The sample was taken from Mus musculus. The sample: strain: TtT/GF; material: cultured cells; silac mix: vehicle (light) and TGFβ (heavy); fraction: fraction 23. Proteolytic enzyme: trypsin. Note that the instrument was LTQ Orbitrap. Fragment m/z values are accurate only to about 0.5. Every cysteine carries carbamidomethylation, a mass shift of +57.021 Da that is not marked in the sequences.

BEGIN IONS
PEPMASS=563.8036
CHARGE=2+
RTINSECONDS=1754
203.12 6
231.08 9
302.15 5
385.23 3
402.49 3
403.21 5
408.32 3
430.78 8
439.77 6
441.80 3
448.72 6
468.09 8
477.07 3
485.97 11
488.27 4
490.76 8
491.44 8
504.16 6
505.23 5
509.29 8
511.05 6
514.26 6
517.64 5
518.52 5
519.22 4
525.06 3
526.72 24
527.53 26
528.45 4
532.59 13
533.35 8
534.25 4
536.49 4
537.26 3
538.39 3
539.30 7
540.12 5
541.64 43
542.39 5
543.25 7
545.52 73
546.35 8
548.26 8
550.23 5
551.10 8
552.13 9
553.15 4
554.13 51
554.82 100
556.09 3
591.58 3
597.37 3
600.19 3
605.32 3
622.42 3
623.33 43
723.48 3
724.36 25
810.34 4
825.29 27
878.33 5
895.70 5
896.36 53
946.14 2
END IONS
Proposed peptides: {"VMATTGGTNLR(+6)": "high, 99%"}
Modified residues: a heavy SILAC label on R11; Elemental formula: C39[13C]6H81N15O16S; Bonds covered: 7 of 10; Protein: Probable ATP-dependent RNA helicase DDX6 (Ddx6, P54823); Measured neutral mass: 1125.593 Da
Ions assigned: a2 = 203.12; b2 = 231.08; b3 = 302.15; b4-18 = 385.23; b4 = 403.21; y3 = 408.32; y9^2 = 448.72; b5 = 504.16; y4 = 509.29; y10^2 = 514.26; b6-18 = 543.25; y5-18 = 548.26; prec-18^2 = 554.82; b7-18 = 600.19; y6-18 = 605.32; y6 = 623.33; y7 = 724.36; y8 = 825.29; y9 = 896.36